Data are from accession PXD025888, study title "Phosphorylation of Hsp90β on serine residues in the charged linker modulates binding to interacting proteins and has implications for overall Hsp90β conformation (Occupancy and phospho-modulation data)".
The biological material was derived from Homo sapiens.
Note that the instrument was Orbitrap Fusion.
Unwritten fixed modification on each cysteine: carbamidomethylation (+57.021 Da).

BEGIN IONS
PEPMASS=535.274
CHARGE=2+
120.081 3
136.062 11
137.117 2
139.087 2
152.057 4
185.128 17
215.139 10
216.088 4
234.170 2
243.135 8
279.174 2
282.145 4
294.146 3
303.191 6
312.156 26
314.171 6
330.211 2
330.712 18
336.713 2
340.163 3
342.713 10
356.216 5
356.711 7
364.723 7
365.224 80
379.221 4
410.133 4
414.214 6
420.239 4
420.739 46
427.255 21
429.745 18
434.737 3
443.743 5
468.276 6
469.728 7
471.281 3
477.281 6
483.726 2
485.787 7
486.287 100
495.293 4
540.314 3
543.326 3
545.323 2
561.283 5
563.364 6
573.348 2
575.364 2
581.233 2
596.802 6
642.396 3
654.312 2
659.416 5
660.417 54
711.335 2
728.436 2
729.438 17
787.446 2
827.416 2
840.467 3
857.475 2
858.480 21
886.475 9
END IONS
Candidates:
1. IES(ph)PK(+8)LER(+10): 99%
Chemical formula: C30[13C]12H75N6[15N]6O17P
Explained intensity: 66%
Taxon: Homo sapiens
Precursor neutral mass: 1068.533 Da
Peak identities: 486.287 parent-H3PO4 2+, 365.224 y6-H3PO4 2+, 660.417 y5, 312.156 b3-H3PO4, 858.480 y7-H3PO4, 427.255 y3, 429.745 y7-H3PO4 2+, 330.712 y5 2+, 185.128 y1, 729.438 y6-H3PO4, 215.139 a2, 243.135 b2, 469.728 y7-H2O 2+, 563.364 y4, 314.171 y2, 414.214 y6 2+, 410.133 b3, 827.416 y6, 545.323 b5-H3PO4, 787.446 b7-H3PO4, 234.170 internal-PK(+8)